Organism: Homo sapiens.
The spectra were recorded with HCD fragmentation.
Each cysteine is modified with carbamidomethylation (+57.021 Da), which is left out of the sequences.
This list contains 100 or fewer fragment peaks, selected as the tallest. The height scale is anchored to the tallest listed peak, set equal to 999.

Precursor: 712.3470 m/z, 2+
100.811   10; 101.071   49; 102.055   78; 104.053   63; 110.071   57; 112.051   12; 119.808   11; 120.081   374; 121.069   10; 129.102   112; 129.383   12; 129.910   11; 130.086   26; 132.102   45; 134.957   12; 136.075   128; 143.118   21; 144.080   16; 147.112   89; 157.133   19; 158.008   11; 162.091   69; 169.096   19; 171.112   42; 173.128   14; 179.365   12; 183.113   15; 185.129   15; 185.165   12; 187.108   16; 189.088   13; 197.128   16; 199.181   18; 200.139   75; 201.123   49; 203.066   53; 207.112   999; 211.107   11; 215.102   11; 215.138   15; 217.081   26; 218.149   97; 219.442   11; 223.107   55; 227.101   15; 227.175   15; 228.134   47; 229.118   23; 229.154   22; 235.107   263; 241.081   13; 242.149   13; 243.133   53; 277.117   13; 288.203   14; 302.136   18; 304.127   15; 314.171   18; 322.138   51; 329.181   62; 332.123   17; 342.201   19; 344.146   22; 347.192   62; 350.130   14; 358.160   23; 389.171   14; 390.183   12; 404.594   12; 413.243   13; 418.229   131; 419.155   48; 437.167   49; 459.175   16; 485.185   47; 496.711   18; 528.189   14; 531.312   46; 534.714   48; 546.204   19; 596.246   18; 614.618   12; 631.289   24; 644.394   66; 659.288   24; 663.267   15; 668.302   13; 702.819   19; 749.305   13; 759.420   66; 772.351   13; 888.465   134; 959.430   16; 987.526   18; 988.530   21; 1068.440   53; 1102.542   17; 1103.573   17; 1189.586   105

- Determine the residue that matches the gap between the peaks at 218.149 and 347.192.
  Taking the difference yields 129.043, in agreement with glutamate (E), residue mass 129.043.

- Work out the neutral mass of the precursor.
  First m/z − 1.00728, then × 2: 1422.679 Da.

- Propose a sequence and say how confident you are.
  SFSDVEDLLAEAK (99%)

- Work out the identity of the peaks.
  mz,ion
147.112,y1
218.149,y2
347.192,y3
418.229,y4
531.312,y5
644.394,y6
759.420,y7
888.465,y8
987.526,y9
1189.586,y11
235.107,b2
322.138,b3
437.167,b4
129.102,y1-H2O
130.086,y1-NH3
200.139,y2-H2O
201.123,y2-NH3
329.181,y3-H2O
304.127,b3-H2O
419.155,b4-H2O
207.112,a2
157.133,internal-LA-CO
185.129,internal-LA
187.108,internal-DV-CO
199.181,internal-LL-CO
203.066,internal-SD
211.107,internal-VE-H2O
215.102,internal-DV
227.175,internal-LL
229.118,internal-VE
302.136,internal-SDV
314.171,internal-LAE
342.201,internal-DLL
344.146,internal-DVE
358.160,internal-EDL
102.055,E immonium
120.081,F immonium
988.530,y9 13C

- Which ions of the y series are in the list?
  y1, y2, y3, y4, y5, y6, y7, y8, y9 and y11.

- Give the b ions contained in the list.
  b2, b3 and b4.